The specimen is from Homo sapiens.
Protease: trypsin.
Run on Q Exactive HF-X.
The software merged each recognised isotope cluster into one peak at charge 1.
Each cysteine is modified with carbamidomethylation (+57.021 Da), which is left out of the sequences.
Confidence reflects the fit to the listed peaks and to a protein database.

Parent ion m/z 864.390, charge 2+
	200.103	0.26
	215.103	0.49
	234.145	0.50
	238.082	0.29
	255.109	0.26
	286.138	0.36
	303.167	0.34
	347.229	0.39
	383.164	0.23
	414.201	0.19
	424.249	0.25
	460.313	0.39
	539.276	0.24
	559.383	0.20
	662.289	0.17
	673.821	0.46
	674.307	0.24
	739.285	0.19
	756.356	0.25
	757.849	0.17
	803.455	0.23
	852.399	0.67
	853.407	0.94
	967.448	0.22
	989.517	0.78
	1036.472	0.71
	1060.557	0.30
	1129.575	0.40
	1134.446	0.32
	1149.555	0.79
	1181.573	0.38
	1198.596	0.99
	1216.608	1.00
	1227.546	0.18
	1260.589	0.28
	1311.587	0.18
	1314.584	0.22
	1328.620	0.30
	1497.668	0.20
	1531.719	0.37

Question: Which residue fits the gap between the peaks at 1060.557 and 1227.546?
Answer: Taking the difference yields 166.989, in agreement with serine (S) with phosphorylation, residue mass 166.998.

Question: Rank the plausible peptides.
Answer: VDAQSS(+79.97)AGEEDVLLSK
Probability correct: 0.98

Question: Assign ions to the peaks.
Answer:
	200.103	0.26 unassigned
	215.103	0.49 b2
	234.145	0.50 y2
	238.082	0.29 unassigned
	255.109	0.26 unassigned
	286.138	0.36 b3
	303.167	0.34 unassigned
	347.229	0.39 y3
	383.164	0.23 unassigned
	414.201	0.19 b4
	424.249	0.25 unassigned
	460.313	0.39 y4
	539.276	0.24 unassigned
	559.383	0.20 y5
	662.289	0.17 unassigned
	673.821	0.46 unassigned
	674.307	0.24 unassigned
	739.285	0.19 unassigned
	756.356	0.25 unassigned
	757.849	0.17 unassigned
	803.455	0.23 y7
	852.399	0.67 unassigned
	853.407	0.94 unassigned
	967.448	0.22 unassigned
	989.517	0.78 y9
	1036.472	0.71 unassigned
	1060.557	0.30 y10
	1129.575	0.40 y11-H3PO4
	1134.446	0.32 unassigned
	1149.555	0.79 unassigned
	1181.573	0.38 unassigned
	1198.596	0.99 unassigned
	1216.608	1.00 y12-H3PO4
	1227.546	0.18 y11
	1260.589	0.28 unassigned
	1311.587	0.18 unassigned
	1314.584	0.22 y12
	1328.620	0.30 unassigned
	1497.668	0.20 unassigned
	1531.719	0.37 unassigned